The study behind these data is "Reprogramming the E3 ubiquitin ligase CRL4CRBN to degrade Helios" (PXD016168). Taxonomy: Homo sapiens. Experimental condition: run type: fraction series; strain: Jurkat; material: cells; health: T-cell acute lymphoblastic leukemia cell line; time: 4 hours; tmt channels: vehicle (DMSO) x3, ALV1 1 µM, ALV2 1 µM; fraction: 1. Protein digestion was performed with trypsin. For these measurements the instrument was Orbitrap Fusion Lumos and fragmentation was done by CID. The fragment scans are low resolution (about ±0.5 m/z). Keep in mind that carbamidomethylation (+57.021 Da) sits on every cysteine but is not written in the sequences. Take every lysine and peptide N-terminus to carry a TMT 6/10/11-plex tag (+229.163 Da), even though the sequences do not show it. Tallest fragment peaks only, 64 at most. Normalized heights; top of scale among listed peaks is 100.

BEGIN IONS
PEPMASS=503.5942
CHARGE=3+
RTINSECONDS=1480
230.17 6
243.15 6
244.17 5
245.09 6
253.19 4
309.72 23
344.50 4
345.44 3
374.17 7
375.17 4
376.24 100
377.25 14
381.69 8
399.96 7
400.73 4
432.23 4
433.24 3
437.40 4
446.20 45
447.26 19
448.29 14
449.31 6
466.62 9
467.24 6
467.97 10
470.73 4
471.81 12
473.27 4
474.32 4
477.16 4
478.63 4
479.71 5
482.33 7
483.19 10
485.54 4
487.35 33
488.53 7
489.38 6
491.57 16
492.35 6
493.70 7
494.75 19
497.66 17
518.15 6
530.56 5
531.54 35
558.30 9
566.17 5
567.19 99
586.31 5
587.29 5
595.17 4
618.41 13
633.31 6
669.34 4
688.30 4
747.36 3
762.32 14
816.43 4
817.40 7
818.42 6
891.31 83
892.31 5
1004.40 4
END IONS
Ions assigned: y1+ at 376.24 | y3+ at 618.41 | y3++ at 309.72 | y4+ at 747.36 | y4++ at 374.17 | b2+ at 518.15 | b3+ at 633.31 | b4+ at 762.32 | b4++ at 381.69 | b5+ at 891.31 | b5++ at 446.20 | b6+ at 1004.40 | b7++ at 567.19 | b7-H2O++ at 558.30 | y6-H2O++ or y2-H2O+ at 487.35 | prec-H2O+++ at 497.66 | y1+ isotope at 377.25 | b5+ isotope at 892.31
Best hit: CQDEELEK (90%); EQMEEEQK (5%)
Another sequence also explains some of the peaks.
Modifications: only the fixed ones; Chemical formula: C57[13C]8H107N13[15N]2O23S; Mass error: +0.9 ppm; Intensity explained: 60%; Neutral mass: 1507.761 Da; Residues whose order the peaks leave open: C1-Q2